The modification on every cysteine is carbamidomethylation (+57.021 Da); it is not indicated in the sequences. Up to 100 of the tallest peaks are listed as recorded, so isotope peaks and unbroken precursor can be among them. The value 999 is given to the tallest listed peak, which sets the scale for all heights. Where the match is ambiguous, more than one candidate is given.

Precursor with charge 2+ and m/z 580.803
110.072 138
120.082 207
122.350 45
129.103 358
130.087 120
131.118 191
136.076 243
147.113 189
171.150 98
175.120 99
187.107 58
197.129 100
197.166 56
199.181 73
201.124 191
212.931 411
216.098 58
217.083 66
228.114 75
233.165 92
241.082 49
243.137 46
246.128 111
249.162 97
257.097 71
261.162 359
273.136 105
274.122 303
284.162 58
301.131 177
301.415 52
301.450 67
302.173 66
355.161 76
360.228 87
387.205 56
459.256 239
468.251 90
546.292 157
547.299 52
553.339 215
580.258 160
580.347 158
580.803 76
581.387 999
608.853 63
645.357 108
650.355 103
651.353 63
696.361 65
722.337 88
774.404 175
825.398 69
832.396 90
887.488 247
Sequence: LCIEVSPQSK (99%)
Calculated mass: 1159.5907 Da; Cleavages seen: 6 of 9; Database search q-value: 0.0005; Protein's organism: Danio rerio; Measured neutral mass: 1159.591 Da
Ions assigned:
- y1-H2O+, 129.103
- b2+, 274.122
- y8+, 887.488
- y4+, 459.256
- y1+, 147.113
- y7+, 774.404
- y5+, 546.292
- y1-NH3+, 130.087
- a2+, 246.128
- y6+, 645.357
- precursor++, 580.803
- int(VSP), 284.162
- b3+, 387.205
- y5+ iso1, 547.299

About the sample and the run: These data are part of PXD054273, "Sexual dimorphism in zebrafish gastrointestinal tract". The sample was obtained from Danio rerio. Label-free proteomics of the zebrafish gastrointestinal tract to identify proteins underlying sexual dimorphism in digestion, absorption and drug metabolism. Recorded for this sample: material: gastrointestinal tract. Digestion enzyme: trypsin. Tandem mass spectra were obtained on Q Exactive HF by means of HCD fragmentation.